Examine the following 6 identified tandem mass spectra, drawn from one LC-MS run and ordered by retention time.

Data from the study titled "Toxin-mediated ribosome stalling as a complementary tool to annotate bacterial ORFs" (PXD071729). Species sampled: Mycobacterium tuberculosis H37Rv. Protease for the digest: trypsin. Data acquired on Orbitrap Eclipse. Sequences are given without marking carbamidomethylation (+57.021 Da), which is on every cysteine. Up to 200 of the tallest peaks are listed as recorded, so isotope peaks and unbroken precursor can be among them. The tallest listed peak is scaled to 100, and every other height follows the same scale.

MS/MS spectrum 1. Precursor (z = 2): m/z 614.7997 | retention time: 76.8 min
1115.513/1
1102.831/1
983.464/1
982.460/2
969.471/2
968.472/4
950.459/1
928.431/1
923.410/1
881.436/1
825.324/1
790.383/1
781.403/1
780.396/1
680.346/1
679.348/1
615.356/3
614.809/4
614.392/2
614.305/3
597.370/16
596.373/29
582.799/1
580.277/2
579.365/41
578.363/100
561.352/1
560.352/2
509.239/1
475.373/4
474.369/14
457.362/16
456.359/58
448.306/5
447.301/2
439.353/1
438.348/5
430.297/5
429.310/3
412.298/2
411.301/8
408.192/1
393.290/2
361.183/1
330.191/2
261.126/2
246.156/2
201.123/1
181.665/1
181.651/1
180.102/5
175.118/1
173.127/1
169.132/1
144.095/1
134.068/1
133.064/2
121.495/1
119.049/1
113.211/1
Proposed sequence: IM[+15.9949]STTVATCTK
Certainty: probable
Modifications: oxidation on M2; Bond coverage: 8 of 10; Protein match: Conserved protein (Rv2406c, P71737)
Fragment annotation: 408.19 = y3; 509.24 = y4; 580.28 = y5; 679.35 = y6; 780.40 = y7; 881.44 = y8; 968.47 = y9; 1115.51 = y10; 261.13 = b2; 950.46 = y9-H2O; 582.80 = prec-CH4SO++; 680.35 = y6 isotope; 781.40 = y7 isotope; 969.47 = y9 isotope

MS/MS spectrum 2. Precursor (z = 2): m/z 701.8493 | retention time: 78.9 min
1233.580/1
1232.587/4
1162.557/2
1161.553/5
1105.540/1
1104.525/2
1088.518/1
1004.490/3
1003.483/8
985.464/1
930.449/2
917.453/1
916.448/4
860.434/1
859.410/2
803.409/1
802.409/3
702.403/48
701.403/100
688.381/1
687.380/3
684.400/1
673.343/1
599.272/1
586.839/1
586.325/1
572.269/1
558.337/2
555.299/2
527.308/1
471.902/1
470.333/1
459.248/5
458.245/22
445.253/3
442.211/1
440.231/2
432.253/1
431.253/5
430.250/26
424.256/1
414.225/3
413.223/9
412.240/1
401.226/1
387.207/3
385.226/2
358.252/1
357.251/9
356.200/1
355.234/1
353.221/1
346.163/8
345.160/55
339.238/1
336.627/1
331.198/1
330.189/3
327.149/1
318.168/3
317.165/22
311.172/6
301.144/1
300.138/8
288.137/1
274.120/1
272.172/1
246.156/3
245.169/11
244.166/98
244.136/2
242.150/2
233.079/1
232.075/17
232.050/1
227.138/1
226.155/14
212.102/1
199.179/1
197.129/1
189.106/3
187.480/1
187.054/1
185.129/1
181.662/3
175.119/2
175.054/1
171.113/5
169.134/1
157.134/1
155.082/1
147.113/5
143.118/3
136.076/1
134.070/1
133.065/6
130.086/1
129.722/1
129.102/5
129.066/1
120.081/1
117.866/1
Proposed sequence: VAAGTSNDEIQAAR
Certainty: probable
Modifications: none; Bond coverage: 11 of 13; Protein match: Acetolactate synthase large subunit IlvB1 (ilvB1, P9WG41)
Fragment annotation: 175.12 = y1; 246.16 = y2; 445.25 = y4; 558.34 = y5; 687.38 = y6; 802.41 = y7; 916.45 = y8; 1003.48 = y9; 1104.53 = y10; 1161.55 = y11; 1232.59 = y12; 171.11 = b2; 242.15 = b3; 985.46 = y9-H2O; 572.27 = y11-H2O++; 143.12 = a2; 688.38 = y6 isotope; 803.41 = y7 isotope; 917.45 = y8 isotope; 1004.49 = y9 isotope; 1162.56 = y11 isotope; 1233.58 = y12 isotope

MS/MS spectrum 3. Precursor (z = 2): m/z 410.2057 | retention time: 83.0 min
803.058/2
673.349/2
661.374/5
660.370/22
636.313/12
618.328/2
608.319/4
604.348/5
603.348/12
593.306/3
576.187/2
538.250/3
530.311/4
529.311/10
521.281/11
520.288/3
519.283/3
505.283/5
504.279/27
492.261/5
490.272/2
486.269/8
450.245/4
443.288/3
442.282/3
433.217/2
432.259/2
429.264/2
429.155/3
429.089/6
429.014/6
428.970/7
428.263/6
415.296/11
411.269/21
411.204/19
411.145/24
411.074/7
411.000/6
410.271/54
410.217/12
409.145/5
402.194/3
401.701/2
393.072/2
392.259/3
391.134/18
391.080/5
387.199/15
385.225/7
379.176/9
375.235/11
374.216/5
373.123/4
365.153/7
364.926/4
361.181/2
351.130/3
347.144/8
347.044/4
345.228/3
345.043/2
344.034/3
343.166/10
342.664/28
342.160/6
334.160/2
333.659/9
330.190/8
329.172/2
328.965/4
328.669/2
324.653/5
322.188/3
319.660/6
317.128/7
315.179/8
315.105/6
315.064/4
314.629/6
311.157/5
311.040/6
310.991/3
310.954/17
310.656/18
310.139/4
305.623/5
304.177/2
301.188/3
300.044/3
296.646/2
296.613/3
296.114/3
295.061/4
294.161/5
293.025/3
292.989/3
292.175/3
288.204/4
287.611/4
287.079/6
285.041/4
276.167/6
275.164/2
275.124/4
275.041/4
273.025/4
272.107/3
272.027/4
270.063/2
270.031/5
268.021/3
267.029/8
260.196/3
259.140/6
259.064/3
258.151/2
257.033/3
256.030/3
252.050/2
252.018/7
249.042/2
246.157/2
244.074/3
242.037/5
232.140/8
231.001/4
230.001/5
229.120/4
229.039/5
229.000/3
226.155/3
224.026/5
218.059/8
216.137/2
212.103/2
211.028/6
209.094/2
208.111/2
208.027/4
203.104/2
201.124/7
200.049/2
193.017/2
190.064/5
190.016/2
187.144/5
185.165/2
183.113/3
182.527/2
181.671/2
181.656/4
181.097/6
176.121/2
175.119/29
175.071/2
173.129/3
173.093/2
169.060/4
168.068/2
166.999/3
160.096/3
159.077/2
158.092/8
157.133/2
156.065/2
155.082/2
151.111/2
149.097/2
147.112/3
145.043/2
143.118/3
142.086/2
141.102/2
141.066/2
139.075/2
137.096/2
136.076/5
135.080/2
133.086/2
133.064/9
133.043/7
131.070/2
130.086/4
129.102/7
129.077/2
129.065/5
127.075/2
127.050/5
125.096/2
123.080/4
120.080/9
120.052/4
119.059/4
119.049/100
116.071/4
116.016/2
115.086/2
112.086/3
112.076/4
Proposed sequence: EPTLM[+15.9949]GR
Certainty: probable
Modifications: oxidation on M5; Bond coverage: 5 of 6; Protein match: Probable transcriptional regulatory protein (Possibly TetR-family) (Rv0144, P96821)
Fragment annotation: 175.12 = y1; 232.14 = y2; 379.18 = y3; 492.26 = y4; 593.31 = y5; 158.09 = y1-NH3; 315.18 = y3-CH4SO; 428.26 = y4-CH4SO; 529.31 = y5-CH4SO; 209.09 = b2-H2O; 310.14 = b3-H2O; 112.09 = immonium R-NH3; 176.12 = y1 isotope; 530.31 = y5-CH4SO isotope
Likely also present: CGVEVTR, 2+, precursor 410.70. Ions: 218.06 = b2; 276.17 = y2; 317.13 = b3; 375.24 = y3; 504.28 = y4; 603.35 = y5; 660.37 = y6

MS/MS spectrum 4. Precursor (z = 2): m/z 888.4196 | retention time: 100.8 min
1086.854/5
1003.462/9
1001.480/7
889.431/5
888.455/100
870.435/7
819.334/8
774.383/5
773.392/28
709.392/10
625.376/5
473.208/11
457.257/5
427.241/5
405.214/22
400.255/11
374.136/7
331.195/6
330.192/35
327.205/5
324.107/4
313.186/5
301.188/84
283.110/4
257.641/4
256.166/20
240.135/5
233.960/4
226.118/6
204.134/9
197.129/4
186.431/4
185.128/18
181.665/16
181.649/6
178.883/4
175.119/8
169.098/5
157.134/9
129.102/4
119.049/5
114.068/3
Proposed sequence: LAAAGGSSCLDPM[+15.9949]EVPGK
Certainty: probable
Modifications: oxidation on M13; Bond coverage: 7 of 17; Protein match: Conserved protein (Rv0911, I6XA34)
Fragment annotation: 204.13 = y2; 301.19 = y3; 400.26 = y4; 773.39 = y7; 185.13 = b2; 256.17 = b3; 327.21 = b4; 1003.46 = b11; 129.10 = y1-H2O; 709.39 = y7-CH4SO; 157.13 = a2; 197.13 = internal-VP; 374.14 = internal-PM[+15.9949]E; 473.21 = internal-LDPM[+15.9949]

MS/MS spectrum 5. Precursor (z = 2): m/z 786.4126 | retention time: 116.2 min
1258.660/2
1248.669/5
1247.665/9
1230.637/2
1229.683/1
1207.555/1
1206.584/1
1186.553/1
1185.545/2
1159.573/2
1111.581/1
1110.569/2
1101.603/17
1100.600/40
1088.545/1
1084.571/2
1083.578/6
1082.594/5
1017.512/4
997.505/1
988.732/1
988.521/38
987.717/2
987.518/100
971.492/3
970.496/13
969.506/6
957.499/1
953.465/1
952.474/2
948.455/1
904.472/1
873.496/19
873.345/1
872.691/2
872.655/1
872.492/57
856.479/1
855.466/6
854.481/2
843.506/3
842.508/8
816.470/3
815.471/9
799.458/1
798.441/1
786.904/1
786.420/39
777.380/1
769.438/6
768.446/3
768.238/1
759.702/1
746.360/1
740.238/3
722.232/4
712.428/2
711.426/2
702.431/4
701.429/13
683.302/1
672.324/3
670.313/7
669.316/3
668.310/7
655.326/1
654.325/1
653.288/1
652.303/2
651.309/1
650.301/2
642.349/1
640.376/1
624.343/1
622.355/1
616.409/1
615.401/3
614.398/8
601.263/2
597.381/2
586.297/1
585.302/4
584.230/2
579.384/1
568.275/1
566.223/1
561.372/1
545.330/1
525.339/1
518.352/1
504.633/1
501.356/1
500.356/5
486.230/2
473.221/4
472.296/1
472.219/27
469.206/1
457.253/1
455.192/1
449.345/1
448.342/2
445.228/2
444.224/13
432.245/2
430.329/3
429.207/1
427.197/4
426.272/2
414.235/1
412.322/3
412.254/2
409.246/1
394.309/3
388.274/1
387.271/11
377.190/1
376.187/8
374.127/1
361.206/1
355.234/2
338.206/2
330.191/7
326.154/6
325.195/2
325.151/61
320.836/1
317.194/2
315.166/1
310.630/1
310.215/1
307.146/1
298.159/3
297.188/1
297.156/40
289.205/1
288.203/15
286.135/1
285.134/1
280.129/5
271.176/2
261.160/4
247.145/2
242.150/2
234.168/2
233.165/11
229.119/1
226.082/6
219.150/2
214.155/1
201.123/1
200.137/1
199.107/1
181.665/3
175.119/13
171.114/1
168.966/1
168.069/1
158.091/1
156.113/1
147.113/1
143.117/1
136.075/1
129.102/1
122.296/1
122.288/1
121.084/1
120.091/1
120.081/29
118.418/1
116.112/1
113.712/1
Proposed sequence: [-17.0265]-QNVFLDGNSNLVLR
Certainty: secure
Modifications: cyclisation to pyroglutamate on the N-terminus; Bond coverage: 12 of 13; Protein match: Possible beta-1,3-glucanase (Rv0315, O07242)
Fragment annotation: 175.12 = y1; 288.20 = y2; 387.27 = y3; 500.36 = y4; 614.40 = y5; 701.43 = y6; 815.47 = y7; 872.49 = y8; 987.52 = y9; 1100.60 = y10; 1247.67 = y11; 624.34 = y11++; 226.08 = b2; 325.15 = b3; 472.22 = b4; 585.30 = b5; 1185.55 = b11; 158.09 = y1-NH3; 271.18 = y2-NH3; 798.44 = y7-NH3; 854.48 = y8-H2O; 855.47 = y8-NH3; 969.51 = y9-H2O; 970.50 = y9-NH3; 1082.59 = y10-H2O; 1083.58 = y10-NH3; 1230.64 = y11-NH3; 455.19 = b4-NH3; 568.28 = b5-NH3; 683.30 = b6-NH3; 297.16 = a3; 444.22 = a4; 201.12 = internal-LD-CO; 219.15 = internal-VF-CO; 229.12 = internal-LD; 233.17 = internal-FL-CO; 247.15 = internal-VF; 261.16 = internal-FL; 315.17 = internal-SNL; 374.13 = internal-DGNS; 376.19 = internal-FLD; 414.24 = internal-SNLV; 429.21 = internal-NSNL; 120.08 = immonium F; 121.08 = immonium F isotope; 234.17 = internal-FL-CO isotope; 289.21 = y2 isotope; 298.16 = a3 isotope; 326.15 = b3 isotope; 377.19 = internal-FLD isotope; 388.27 = y3 isotope; 445.23 = a4 isotope; 473.22 = b4 isotope; 501.36 = y4 isotope; 615.40 = y5 isotope; 616.41 = y5 2nd isotope; 702.43 = y6 isotope; 816.47 = y7 isotope; 971.49 = y9-NH3 isotope; 988.52 = y9 isotope; 1101.60 = y10 isotope; 1186.55 = b11 isotope; 1248.67 = y11 isotope

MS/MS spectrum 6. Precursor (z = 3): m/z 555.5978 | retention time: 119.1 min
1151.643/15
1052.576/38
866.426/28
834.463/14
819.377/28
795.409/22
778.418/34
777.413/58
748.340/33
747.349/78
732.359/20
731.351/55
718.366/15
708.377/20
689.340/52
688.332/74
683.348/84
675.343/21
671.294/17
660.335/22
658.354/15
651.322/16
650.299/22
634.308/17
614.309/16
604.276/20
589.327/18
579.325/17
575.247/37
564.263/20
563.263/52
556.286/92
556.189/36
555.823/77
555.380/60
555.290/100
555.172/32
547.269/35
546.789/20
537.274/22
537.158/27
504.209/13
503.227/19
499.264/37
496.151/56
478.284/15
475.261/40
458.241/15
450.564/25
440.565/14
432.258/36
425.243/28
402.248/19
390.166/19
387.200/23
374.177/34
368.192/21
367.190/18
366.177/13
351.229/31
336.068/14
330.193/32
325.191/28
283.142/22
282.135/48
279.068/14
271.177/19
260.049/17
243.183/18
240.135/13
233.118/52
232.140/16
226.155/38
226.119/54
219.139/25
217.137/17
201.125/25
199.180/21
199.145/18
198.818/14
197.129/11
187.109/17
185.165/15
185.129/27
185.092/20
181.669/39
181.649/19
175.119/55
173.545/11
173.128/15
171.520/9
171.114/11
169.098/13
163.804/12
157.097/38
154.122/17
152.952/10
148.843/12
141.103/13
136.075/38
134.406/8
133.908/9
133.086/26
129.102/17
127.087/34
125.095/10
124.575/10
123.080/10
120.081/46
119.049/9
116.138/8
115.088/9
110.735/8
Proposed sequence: APYENLMVPSPSM[+15.9949]GR
Certainty: secure
Modifications: oxidation on M13; Bond coverage: 9 of 14; Protein match: MPT51/MPB51 antigen (mpt51, P9WQN7)
Fragment annotation: 175.12 = y1; 232.14 = y2; 563.26 = y5; 282.14 = y5++; 650.30 = y6; 747.35 = y7; 374.18 = y7++; 169.10 = b2; 575.25 = b5; 688.33 = b6; 819.38 = b7; 499.26 = y5-CH4SO; 683.35 = y7-CH4SO; 141.10 = a2; 660.34 = a6; 390.17 = internal-PYE; 458.24 = internal-NLMV; 504.21 = internal-PYEN; 748.34 = internal-PYENLM; 136.08 = immonium Y; 564.26 = y5 isotope; 689.34 = b6 isotope